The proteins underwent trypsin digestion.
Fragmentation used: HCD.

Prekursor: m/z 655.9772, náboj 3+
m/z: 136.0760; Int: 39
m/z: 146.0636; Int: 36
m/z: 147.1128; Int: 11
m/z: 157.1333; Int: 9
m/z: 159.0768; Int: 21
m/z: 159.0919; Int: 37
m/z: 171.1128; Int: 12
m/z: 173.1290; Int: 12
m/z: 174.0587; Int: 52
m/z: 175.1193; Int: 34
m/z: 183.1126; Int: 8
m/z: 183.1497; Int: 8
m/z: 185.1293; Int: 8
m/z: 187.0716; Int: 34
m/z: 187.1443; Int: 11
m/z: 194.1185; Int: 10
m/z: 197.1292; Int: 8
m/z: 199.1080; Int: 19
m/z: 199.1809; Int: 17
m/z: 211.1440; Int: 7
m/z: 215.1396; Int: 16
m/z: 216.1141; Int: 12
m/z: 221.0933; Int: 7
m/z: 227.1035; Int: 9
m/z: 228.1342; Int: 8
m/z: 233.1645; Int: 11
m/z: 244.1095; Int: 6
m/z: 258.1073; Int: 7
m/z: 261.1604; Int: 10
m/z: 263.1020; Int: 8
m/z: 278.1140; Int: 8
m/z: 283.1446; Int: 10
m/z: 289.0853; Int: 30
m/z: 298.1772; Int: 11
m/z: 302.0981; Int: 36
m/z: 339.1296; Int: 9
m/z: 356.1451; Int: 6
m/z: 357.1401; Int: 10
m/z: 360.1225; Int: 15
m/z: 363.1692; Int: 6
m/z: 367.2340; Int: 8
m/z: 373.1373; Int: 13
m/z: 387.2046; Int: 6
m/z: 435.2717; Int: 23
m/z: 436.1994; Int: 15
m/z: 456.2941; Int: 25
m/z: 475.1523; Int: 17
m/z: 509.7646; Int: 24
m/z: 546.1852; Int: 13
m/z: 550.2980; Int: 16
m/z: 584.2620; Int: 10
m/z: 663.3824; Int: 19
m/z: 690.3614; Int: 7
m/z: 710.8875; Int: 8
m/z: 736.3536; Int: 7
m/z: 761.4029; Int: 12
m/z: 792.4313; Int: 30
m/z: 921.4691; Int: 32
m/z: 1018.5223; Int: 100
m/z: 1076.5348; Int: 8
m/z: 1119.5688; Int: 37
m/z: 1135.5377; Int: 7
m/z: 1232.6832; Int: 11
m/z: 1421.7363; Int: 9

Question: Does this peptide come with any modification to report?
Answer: Yes, this peptide has acetylation on the N-terminus.

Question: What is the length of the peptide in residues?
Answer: Residue count: 17.

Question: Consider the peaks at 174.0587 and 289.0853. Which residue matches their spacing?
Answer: Delta = 115.0266; match: aspartate (D) (residue mass 115.0269).

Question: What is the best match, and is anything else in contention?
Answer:
  [+42.0106]-MDADASTITPEELDFIR	0.99

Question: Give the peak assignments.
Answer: {"146.06": "a1", "159.08": "AS internal", "171.11": "TP-CO internal", "174.06": "b1", "175.12": "y1", "187.07": "DA internal", "187.14": "TI-CO internal", "197.13": "TI-H2O internal", "199.11": "TP internal", "215.14": "TI internal", "227.10": "PE internal", "233.16": "FI-CO internal", "258.11": "ADA internal", "261.16": "FI internal", "263.10": "DF internal", "289.09": "b2", "302.10": "DAD internal", "356.15": "PEE internal", "360.12": "b3", "373.14": "DADA internal", "435.27": "y3", "475.15": "b4", "509.76": "y8++", "546.19": "b5", "550.30": "y4", "663.38": "y5", "792.43": "y6", "921.47": "y7", "1018.52": "y8", "1119.57": "y9"}